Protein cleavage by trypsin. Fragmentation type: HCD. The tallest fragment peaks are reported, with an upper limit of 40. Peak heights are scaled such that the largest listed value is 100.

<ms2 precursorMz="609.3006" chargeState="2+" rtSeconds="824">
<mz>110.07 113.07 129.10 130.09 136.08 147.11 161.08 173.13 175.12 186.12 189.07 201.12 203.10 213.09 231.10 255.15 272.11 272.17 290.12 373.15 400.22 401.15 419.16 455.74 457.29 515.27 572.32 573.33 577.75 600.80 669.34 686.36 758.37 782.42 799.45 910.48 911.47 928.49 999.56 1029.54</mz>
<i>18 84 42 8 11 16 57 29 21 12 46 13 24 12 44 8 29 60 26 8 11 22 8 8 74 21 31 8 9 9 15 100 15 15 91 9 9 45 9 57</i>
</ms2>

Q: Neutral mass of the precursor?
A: Neutral mass = 2 × (m/z − 1.00728) = 1216.587 Da.

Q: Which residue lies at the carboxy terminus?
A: Arginine, R.

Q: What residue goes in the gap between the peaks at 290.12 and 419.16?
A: Spacing 129.04 -> glutamate (E), residue mass 129.04.

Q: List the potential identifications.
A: GMTELNDGKPR
P(correct): 99%

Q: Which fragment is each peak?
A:
686.36 → y6
799.45 → y7
457.29 → y4
272.17 → y2
161.08 → a2
1029.54 → y9
189.07 → b2
928.49 → y8
231.10 → int TE
572.32 → y5
272.11 → b3-H2O
290.12 → b3
203.10 → int TE-CO
401.15 → b4-H2O
175.12 → y1
515.27 → y9++
669.34 → y6-NH3
782.42 → y7-NH3
186.12 → int GK
910.48 → y8-H2O
911.47 → y8-NH3
255.15 → y2-NH3
419.16 → b4
455.74 → y8-H2O++